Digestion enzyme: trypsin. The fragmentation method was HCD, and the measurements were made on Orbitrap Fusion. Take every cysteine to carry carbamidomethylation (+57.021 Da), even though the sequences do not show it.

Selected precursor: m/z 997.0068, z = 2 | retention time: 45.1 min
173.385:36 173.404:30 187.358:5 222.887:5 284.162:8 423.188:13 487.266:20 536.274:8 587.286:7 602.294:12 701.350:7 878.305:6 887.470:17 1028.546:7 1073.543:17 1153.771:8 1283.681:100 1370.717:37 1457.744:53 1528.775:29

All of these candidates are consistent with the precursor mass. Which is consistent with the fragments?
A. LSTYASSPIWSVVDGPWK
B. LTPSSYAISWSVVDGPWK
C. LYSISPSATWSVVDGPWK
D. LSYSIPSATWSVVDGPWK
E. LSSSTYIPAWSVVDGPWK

The peptide is LSTYASSPIWSVVDGPWK (A). Matches among the b and y ions: 10 for A, 5 for B, 5 for C, 5 for D and 5 for E.

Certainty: 99%
Explained peaks: 487.266 = y4+; 602.294 = y5+; 701.350 = y6+; 887.470 = y8+; 1073.543 = y9+; 1283.681 = y11+; 1370.717 = y12+; 1457.744 = y13+; 1528.775 = y14+; 536.274 = b5+; 284.162 = b3-H2O+; 423.188 = int. STYA